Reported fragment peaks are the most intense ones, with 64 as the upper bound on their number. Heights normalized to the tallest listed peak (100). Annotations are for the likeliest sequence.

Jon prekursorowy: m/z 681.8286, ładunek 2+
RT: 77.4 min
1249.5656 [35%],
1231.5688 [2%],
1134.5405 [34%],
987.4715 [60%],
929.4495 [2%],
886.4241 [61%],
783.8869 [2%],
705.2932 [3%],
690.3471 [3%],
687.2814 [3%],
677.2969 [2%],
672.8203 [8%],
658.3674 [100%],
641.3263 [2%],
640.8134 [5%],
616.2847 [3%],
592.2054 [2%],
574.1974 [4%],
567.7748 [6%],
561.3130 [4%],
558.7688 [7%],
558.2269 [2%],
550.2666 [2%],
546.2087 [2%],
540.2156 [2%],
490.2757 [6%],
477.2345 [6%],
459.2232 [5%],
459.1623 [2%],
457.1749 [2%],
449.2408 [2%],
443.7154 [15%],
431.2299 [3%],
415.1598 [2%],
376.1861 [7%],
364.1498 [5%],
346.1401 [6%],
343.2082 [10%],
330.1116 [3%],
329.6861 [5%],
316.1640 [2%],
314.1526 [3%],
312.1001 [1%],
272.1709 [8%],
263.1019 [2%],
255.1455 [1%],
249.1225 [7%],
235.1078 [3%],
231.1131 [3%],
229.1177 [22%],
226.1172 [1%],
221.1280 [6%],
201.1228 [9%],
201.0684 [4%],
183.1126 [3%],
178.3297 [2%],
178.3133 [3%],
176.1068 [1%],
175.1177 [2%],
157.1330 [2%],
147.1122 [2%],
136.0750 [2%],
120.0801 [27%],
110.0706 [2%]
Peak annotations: 120.0801 is imm F | 175.1177 is y(1) | 201.1228 is a(2) | 221.1280 is int(FT-CO) | 229.1177 is b(2) | 231.1131 is int(FT-H2O) | 235.1078 is int(DF-CO) | 249.1225 is int(FT) | 255.1455 is y(2)-NH3 | 263.1019 is int(DF) | 272.1709 is y(2) | 312.1001 is int(TC[Nethylmaleimide]-H2O) | 316.1640 is int(PAF) | 329.6861 is y(6)++ | 330.1116 is int(TC[Nethylmaleimide]) | 343.2082 is y(3) | 346.1401 is int(DFT-H2O) | 364.1498 is int(DFT) | 376.1861 is b(3) | 443.7154 is y(7)++ | 449.2408 is a(4) | 459.2232 is b(4)-H2O | 477.2345 is b(4) | 490.2757 is y(4) | 558.7688 is y(9)-H2O++ | 561.3130 is y(5) | 567.7748 is y(9)++ | 592.2054 is int(DFTC[Nethylmaleimide]) | 616.2847 is y(10)-H2O++ | 658.3674 is y(6) | 672.8203 is parent-H2O++ | 677.2969 is a(5) | 687.2814 is b(5)-H2O | 705.2932 is b(5) | 886.4241 is y(7) | 987.4715 is y(8) | 1134.5405 is y(9) | 1249.5656 is y(10)
Proposed sequence: IDFTC[Nethylmaleimide]PAFAPR 99%
PTMs: N-ethylmaleimide on C5
Error: -0.9 ppm
Explained intensity: 89%
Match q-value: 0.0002
Precursor neutral mass: 1361.643 Da

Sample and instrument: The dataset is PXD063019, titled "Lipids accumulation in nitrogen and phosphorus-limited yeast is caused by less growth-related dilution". The study covers Yarrowia lipolytica and Rhodotorula toruloides. Sample details: strain: IFO0880; material: cells; method: label-free data-dependent acquisition, Orbitrap Fusion Lumos. Peptides were generated by digestion with trypsin. Fragmentation: HCD.